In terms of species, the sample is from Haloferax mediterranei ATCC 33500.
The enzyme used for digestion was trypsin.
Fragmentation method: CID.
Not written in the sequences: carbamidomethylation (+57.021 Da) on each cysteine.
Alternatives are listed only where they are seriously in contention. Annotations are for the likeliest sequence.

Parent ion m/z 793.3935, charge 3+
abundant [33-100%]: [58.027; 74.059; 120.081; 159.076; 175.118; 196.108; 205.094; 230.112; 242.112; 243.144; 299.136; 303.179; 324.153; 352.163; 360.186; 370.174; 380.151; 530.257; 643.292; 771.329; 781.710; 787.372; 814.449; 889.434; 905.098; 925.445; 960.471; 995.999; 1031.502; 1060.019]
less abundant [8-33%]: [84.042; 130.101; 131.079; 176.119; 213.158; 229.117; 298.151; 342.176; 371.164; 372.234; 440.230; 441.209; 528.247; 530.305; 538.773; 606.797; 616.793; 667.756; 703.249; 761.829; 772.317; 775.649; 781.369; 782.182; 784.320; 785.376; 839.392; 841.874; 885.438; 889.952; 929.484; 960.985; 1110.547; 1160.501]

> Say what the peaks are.
74.059: T immonium | 120.081: F immonium | 159.076: b2 | 175.118: y1 | 230.112: internal-TGA | 242.112: b3-18 | 299.136: b4-18 | 303.179: y2 | 342.176: internal-NLN | 370.174: b5-18 | 441.209: b6-18 | 530.257: b7 | 530.305: y4 | 538.773: y9(2+) | 643.292: b14-17(2+) | 787.372: parent-18(3+) | 814.449: y7 | 889.434: y15(2+) | 929.484: y8 | 960.471: y17(2+) | 995.999: y18(2+) | 1031.502: y19(2+) | 1060.019: y20(2+) | 1110.547: y21(2+)

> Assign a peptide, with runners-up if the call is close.
#1 GTTGAAAADSLKEEFDGNLNIQR	99%